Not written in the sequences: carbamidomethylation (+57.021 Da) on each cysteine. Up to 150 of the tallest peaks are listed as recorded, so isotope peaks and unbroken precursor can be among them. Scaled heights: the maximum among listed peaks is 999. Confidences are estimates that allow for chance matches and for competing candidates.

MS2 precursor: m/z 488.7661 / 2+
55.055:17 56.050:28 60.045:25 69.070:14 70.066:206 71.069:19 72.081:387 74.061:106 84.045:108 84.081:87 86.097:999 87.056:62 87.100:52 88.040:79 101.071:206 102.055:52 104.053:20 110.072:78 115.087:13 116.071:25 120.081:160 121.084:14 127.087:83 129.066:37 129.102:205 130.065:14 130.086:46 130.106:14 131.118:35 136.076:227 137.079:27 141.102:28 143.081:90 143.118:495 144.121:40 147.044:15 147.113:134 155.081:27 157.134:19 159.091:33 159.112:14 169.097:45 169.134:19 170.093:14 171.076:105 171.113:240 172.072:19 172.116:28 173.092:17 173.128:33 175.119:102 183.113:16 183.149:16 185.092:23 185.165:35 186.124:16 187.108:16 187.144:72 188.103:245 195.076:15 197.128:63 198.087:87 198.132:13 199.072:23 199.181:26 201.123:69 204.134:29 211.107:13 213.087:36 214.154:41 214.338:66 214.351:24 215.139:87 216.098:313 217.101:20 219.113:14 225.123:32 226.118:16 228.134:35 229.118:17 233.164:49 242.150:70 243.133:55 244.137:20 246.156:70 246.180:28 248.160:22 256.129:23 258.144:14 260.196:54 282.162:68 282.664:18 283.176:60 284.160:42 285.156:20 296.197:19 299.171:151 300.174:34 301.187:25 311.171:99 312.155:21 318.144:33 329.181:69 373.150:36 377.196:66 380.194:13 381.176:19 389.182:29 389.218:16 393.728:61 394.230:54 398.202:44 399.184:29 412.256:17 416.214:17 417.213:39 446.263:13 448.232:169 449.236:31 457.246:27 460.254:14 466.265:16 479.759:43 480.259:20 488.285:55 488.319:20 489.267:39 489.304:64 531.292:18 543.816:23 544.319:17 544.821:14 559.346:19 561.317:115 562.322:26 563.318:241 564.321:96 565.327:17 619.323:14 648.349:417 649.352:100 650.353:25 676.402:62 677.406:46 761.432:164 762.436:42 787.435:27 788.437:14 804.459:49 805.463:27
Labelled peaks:
175.119 y1 +R
246.156 y2 +A
377.196 y3 +M
448.232 y4 +A
561.317 y5 +L
648.349 y6 +S
761.432 y7 +L
216.098 b2 +NT
329.181 b3 +L
416.214 b4 +S
198.087 b2-H2O
199.072 b2-NH3
311.171 b3-H2O
312.155 b3-NH3
398.202 b4-H2O
399.184 b4-NH3
87.056 a1
188.103 a2
301.187 a3
479.759 parent-H2O++
60.045 S immonium
74.061 T immonium
86.097 L/I immonium
104.053 M immonium
87.100 L/I immonium 13C
217.101 b2 13C
449.236 y4 13C
480.259 parent-H2O++ 13C
562.322 y5 13C
649.352 y6 13C
650.353 y6 13C2
762.436 y7 13C
Sequences that fit:
  NTLSLAMAR, probability 99%
Protein match: Proteasome subunit beta (CNAG_03816, J9VG16)
Protein positions: 178-186
Protein's organism: Cryptococcus neoformans
Measured neutral mass: 975.518 Da
Residues the ladder does not order: N1-T2

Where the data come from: The material is from Cryptococcus neoformans VNI. Enzyme used for proteolysis: trypsin. The spectra were recorded on Q Exactive HF.